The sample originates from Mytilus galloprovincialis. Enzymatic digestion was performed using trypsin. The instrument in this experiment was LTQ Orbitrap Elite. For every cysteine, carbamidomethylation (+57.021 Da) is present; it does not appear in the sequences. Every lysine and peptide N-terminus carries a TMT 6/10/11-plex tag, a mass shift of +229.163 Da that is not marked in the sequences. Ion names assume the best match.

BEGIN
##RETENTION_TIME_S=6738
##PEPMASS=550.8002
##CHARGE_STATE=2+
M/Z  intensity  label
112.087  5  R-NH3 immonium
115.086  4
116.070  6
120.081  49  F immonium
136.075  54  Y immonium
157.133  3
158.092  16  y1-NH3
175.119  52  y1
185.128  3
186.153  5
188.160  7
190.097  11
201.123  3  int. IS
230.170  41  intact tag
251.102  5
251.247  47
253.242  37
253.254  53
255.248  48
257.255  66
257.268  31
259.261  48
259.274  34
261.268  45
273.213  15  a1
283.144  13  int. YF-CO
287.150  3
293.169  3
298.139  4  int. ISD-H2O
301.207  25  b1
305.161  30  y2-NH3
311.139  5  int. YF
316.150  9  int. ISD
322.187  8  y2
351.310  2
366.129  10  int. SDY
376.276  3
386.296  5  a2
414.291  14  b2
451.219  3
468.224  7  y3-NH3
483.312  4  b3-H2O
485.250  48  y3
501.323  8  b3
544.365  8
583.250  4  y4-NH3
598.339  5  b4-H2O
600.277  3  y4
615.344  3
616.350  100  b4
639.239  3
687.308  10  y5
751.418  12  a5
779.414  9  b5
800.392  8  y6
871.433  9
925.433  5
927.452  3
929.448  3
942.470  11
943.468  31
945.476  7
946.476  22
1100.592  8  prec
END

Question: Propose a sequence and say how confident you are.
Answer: AISDYFR
Reliability: very high, 99%

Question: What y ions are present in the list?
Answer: y1, y2, y3, y4, y5 and y6.